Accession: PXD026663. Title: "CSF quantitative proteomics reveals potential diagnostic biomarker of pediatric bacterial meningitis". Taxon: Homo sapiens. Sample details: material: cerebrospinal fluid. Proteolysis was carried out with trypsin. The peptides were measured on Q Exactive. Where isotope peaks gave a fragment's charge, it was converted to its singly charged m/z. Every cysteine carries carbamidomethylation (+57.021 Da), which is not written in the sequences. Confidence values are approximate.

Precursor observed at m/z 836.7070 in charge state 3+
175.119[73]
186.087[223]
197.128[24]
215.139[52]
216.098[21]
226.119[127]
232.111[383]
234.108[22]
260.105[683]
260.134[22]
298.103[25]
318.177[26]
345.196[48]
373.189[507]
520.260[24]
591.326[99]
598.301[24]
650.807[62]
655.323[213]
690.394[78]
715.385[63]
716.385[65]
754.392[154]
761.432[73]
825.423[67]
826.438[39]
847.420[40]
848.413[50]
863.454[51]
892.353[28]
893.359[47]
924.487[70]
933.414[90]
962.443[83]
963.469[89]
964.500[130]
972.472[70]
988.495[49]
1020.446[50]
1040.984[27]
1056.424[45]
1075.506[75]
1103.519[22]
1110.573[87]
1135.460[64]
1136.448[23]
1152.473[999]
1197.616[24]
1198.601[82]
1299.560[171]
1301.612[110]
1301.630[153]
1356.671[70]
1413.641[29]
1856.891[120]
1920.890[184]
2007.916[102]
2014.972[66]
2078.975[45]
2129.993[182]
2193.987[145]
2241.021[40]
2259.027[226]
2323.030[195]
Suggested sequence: GQEDASPDRFSNTDYAVGYM(ox)LR
Est. probability: 0.99
Mods: oxidation on M20; Elemental formula: C106H158N30O39S; Precursor error: -1.3 ppm; Explained intensity: 33%; Backbone bonds with an ion: 12 of 21; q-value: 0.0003; Protein: Chitinase-3-like protein 1 (CHI3L1, P36222); Precursor neutral mass: 2507.099 Da
Matched peaks: y20-CH4SO = 2259.027, b2 = 186.087, y5 = 655.323, y20 = 2323.030, y16 = 1920.890, y19-CH4SO = 2129.993, y6 = 754.392, y19 = 2193.987, y16-CH4SO = 1856.891, y17 = 2007.916, y5-CH4SO = 591.326, y6-CH4SO = 690.394, y1 = 175.119, y7-CH4SO = 761.432, y7 = 825.423, y18-CH4SO = 2014.972, y11-H2O++ = 650.807, y8 = 988.495, y18 = 2078.975, b3-NH3 = 298.103, y4 = 598.301, y9 = 1103.519